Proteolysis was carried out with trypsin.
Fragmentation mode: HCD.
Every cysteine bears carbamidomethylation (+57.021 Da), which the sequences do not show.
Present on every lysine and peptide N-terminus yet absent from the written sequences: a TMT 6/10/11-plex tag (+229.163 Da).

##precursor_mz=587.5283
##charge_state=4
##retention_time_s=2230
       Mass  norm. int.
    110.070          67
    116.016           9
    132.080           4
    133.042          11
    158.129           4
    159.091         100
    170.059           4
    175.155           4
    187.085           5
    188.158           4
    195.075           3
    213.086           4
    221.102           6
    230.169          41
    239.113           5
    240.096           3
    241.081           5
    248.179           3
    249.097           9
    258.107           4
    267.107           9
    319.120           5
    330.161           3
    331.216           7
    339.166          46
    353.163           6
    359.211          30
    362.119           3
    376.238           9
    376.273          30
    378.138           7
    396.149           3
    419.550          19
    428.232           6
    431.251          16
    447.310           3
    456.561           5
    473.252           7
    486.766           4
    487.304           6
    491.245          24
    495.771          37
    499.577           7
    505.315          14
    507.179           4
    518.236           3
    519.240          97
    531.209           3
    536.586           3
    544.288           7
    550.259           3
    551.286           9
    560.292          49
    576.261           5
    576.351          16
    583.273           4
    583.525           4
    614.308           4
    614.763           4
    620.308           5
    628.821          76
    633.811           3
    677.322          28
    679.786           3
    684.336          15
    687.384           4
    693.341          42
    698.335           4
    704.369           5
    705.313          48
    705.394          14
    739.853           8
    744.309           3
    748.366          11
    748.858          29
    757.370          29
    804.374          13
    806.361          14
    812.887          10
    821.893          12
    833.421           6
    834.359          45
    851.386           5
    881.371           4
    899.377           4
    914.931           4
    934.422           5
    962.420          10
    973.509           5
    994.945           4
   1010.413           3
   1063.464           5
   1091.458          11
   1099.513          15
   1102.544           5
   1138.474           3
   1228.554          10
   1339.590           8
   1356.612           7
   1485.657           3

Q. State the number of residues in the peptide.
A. The peptide has 14 residues.

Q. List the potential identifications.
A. ECWEQEHEEREAEK (confident, 99%)

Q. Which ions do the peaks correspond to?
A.
- 159.091: immonium W
- 519.240: b2
- 628.821: y8++
- 110.070: immonium H
- 560.292: y7++
- 705.313: b3
- 834.359: b4
- 693.341: y9++
- 230.169: tag ion
- 495.771: y6++
- 359.211: b1
- 376.273: y1
- 748.858: y10-NH3++
- 757.370: y10++
- 677.322: a3
- 491.245: a2
- 419.550: y8+++
- 431.251: y5++
- 576.351: y3
- 684.336: y9-H2O++
- 505.315: y2
- 806.361: a4
- 705.394: y4
- 821.893: y11++
- 1091.458: b6
- 748.366: y10-H2O++
- 133.042: immonium C(cam)
- 812.887: y11-H2O++
- 962.420: b5
- 551.286: y7-H2O++
- 267.107: internal-EH
- 249.097: internal-EH-H2O
- 378.138: internal-EHE-H2O
- 331.216: a1
- 487.304: y2-H2O
- 620.308: y8-NH3++
- 934.422: a5
- 1102.544: y7-NH3
- 1063.464: a6
- 239.113: internal-EH-CO
- 973.509: y6-NH3
- 583.273: precursor-NH3++++
- 614.763: b7++
- 687.384: y4-H2O
- 994.945: y13++
- 486.766: y6-H2O++
- 258.107: internal-EQ
- 914.931: y12++
- 583.525: precursor-NH3++++ M+1
- 240.096: internal-EQ-H2O
- 396.149: internal-EHE

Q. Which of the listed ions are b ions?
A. b1, b2, b3, b4, b5, b6 and b7.

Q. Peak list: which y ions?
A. y1, y2, y3, y4, y5, y6, y7, y8, y9, y10, y11, y12 and y13.